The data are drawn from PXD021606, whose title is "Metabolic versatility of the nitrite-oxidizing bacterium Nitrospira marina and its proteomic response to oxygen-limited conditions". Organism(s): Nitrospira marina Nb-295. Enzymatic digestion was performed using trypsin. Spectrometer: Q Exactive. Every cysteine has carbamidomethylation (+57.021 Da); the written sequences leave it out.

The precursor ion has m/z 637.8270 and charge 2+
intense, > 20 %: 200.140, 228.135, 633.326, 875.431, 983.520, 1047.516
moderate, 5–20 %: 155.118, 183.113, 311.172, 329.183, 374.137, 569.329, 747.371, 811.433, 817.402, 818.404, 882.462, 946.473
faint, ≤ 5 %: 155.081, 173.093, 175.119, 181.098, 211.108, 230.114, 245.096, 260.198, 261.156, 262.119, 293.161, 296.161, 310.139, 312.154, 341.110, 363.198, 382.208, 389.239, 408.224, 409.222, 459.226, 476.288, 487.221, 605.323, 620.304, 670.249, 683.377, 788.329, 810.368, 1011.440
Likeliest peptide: NITAGANPM[+15.9949]EIK, secure, 99%
PTMs: oxidation on M9
Formula: C53H91N15O19S
Theoretical neutral mass: 1273.6336 Da
Intensity explained: 80%
Bonds covered: 8 of 11
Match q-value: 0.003
Observed mass: 1273.639 Da
Residues the ladder does not order: N1-I2, P8-M9, I11-K12
Explained peaks: 155.081 -> internal-TA-H2O; 173.093 -> internal-TA; 200.140 -> a2; 211.108 -> b2-NH3; 228.135 -> b2; 230.114 -> internal-TAG; 245.096 -> internal-PM[+15.9949]; 260.198 -> y2; 311.172 -> b3-H2O; 312.154 -> b3-NH3; 329.183 -> b3; 374.137 -> internal-PM[+15.9949]E; 382.208 -> b4-H2O; 389.239 -> y3; 487.221 -> internal-PM[+15.9949]EI; 569.329 -> y5-CH4SO; 633.326 -> y5; 683.377 -> y6-CH4SO; 747.371 -> y6; 811.433 -> y8-CH4SO; 818.404 -> y7; 875.431 -> y8; 946.473 -> y9; 983.520 -> y10-CH4SO; 1047.516 -> y10